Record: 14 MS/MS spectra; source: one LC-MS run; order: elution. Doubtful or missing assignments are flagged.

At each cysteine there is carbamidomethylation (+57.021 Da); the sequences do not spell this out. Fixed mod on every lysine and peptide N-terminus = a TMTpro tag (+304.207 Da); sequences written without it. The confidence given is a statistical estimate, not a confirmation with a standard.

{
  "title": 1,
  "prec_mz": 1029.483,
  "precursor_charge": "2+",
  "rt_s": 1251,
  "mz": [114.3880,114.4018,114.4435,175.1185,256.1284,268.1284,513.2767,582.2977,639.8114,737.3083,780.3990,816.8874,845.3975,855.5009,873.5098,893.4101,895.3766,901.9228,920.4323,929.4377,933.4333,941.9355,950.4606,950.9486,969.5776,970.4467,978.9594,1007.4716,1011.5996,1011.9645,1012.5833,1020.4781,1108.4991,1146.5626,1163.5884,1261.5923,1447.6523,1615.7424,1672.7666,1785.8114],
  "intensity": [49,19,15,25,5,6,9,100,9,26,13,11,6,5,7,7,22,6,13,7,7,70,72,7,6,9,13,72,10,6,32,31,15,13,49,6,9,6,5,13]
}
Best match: unidentified

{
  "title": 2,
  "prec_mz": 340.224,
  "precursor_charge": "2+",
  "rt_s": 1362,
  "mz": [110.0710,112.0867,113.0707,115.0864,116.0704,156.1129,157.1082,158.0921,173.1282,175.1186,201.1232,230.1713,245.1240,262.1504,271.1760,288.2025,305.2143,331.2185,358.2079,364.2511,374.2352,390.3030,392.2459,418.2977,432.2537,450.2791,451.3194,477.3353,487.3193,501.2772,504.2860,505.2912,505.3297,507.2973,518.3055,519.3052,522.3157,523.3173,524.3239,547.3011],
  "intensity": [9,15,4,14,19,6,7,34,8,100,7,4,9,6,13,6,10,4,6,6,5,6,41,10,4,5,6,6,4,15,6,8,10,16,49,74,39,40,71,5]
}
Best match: no peptide assigned

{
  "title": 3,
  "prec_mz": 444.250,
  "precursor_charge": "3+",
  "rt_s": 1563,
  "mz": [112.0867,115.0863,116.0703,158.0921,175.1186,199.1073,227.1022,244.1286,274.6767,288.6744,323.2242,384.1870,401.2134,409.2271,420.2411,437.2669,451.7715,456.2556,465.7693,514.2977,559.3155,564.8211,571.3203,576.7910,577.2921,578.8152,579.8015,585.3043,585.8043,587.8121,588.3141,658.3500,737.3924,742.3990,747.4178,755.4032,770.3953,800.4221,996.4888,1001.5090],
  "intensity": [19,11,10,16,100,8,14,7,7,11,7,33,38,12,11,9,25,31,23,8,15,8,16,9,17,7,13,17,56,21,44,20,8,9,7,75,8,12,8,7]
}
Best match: unknown

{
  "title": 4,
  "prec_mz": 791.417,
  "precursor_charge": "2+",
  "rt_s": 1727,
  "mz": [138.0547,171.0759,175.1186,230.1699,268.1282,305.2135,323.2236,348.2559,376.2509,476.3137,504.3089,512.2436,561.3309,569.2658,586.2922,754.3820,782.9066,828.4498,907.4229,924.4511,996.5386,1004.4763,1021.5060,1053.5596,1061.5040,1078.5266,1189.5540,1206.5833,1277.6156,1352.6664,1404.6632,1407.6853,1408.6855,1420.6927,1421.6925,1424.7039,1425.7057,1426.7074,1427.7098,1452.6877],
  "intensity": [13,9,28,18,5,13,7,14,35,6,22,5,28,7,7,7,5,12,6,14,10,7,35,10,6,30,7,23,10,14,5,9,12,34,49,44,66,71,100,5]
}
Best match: unidentified

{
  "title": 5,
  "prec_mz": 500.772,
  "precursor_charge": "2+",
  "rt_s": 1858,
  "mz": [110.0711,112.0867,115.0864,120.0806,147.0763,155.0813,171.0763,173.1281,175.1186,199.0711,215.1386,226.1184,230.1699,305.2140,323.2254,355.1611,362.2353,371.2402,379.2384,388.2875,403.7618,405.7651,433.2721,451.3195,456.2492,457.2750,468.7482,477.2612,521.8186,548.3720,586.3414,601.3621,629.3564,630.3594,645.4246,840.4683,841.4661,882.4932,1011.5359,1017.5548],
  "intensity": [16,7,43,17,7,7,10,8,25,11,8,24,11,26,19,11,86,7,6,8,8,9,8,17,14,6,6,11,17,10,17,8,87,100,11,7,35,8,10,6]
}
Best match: unassigned

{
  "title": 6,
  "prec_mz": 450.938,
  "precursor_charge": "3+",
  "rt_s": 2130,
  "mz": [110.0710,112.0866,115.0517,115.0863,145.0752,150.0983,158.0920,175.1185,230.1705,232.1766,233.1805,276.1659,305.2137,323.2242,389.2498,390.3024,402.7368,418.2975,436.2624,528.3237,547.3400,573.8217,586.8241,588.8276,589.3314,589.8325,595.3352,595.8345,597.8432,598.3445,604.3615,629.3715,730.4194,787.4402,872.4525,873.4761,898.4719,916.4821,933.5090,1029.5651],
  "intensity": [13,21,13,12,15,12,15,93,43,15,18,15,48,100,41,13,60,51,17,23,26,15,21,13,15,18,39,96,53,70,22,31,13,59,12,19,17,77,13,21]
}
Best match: LEGTTRLTR
Probability correct: 95%
What each peak is:
y1 +R	175.1185
y2 +T	276.1659
y3 +L	389.2498
y7(2+)	402.7368
y8 +E	933.5090
b1 +L	418.2975
b2 +E	547.3400
b3 +G	604.3615
y1-17	158.0920
y4-17	528.3237
y5-17	629.3715
y6-17	730.4194
y7-17	787.4402
y8-17	916.4821
a1	390.3024
R-17 immonium	112.0866
tag ion	305.2137

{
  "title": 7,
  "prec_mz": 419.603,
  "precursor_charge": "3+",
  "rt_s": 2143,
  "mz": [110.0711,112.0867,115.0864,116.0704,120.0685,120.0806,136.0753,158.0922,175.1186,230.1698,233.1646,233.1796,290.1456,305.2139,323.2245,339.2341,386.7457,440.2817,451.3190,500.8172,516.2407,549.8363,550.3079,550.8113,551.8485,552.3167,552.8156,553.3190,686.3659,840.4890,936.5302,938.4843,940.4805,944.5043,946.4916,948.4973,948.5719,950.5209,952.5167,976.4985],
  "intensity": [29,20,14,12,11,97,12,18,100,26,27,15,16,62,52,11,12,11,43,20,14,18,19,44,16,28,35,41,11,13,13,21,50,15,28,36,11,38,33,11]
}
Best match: none found

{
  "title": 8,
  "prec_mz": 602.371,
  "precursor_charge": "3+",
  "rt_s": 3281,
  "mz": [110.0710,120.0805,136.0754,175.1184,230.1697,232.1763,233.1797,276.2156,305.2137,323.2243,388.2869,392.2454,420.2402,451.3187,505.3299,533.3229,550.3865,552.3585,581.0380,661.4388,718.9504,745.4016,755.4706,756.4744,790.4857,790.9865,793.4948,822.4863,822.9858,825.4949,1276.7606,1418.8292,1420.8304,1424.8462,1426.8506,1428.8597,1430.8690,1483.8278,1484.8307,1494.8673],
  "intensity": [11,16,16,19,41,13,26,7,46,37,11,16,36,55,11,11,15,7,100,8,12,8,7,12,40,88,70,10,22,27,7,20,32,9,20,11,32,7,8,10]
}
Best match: DLM(+15.99)EKLK
Probability correct: 35%
Next best: SASKEELK selected as M+1 10%
Another sequence also explains some of the peaks.
What each peak is (best match):
y1 +K	451.3187
b1 +D	420.2402
b2 +L	533.3229
b4-64	745.4016
a1	392.2454
a2	505.3299
precursor-64(3+)	581.0380
tag ion	305.2137

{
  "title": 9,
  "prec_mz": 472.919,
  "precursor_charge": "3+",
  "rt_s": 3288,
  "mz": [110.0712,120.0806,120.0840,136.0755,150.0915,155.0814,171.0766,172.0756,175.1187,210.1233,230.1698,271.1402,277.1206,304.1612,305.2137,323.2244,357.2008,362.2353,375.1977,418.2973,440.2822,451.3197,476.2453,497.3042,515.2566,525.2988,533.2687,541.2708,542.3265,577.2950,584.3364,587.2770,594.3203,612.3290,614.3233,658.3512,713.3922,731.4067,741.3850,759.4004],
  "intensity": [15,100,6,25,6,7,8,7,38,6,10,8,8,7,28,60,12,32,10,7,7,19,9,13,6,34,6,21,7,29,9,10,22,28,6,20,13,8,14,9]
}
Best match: no confident match

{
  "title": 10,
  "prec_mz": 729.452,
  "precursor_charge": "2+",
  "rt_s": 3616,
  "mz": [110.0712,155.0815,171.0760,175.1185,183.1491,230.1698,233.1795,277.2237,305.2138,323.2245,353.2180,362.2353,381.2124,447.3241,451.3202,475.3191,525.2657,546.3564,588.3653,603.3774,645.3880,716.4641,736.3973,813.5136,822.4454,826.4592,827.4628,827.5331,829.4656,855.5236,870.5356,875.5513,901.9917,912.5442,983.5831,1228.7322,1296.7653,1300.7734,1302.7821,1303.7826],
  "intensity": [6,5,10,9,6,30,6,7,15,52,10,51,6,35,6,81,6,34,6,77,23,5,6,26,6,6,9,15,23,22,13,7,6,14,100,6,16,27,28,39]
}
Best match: no confident match

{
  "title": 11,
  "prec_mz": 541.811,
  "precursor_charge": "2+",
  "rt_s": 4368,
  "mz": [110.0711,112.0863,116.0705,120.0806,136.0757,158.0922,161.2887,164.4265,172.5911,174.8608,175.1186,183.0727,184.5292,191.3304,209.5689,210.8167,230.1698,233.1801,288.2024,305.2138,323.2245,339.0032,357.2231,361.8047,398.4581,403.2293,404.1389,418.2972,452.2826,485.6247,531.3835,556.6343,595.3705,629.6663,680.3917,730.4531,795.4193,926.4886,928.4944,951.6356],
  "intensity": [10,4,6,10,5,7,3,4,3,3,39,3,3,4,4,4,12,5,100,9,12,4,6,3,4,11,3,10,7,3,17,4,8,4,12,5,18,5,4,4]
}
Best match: unknown

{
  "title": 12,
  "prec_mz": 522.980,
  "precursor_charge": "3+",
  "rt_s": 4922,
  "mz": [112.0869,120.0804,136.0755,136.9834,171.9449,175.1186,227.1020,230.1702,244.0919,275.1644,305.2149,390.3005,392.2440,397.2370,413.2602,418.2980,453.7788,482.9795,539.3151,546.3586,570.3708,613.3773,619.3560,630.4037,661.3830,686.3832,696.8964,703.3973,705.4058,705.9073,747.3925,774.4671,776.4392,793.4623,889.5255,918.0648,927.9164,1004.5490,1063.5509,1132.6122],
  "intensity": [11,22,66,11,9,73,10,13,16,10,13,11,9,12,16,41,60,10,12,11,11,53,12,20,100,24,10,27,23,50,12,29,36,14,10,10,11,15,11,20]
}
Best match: LQDLYSIVRR
Probability correct: 95%
What each peak is:
y1 +R	175.1186
y5	630.4037
y6 +Y	793.4623
y6(2+)	397.2370
y7(2+) +L	453.7788
b1 +L	418.2980
b2 +Q	546.3586
b3 +D	661.3830
b4 +L	774.4671
y3-17	413.2602
y5-17	613.3773
y6-17	776.4392
y7-17	889.5255
y8-17	1004.5490
y9-17	1132.6122
a1	390.3005
QD internal	244.0919
R-17 immonium	112.0869
Y immonium	136.0755
tag ion	305.2149

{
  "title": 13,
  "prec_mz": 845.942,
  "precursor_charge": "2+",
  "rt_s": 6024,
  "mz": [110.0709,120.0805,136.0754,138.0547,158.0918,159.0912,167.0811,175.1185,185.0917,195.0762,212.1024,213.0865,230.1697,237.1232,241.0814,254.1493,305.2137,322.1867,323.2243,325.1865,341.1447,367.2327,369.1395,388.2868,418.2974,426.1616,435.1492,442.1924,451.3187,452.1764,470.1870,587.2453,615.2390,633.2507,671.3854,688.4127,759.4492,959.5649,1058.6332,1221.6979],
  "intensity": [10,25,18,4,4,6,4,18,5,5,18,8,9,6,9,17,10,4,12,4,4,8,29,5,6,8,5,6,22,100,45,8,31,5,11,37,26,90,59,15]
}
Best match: no confident match

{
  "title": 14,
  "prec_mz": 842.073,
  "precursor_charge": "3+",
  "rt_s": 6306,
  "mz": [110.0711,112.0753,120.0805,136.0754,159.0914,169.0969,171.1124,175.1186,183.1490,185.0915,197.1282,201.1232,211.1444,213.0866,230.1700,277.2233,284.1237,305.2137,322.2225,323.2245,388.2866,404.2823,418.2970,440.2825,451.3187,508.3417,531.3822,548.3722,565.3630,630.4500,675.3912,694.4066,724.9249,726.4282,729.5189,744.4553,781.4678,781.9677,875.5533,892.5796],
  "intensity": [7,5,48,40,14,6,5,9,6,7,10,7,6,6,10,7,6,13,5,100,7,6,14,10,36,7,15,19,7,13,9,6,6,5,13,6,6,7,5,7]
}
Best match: unidentified

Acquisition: Sample origin: Homo sapiens. Digested with trypsin. Fragmentation by HCD; spectra measured on Orbitrap Exploris 480.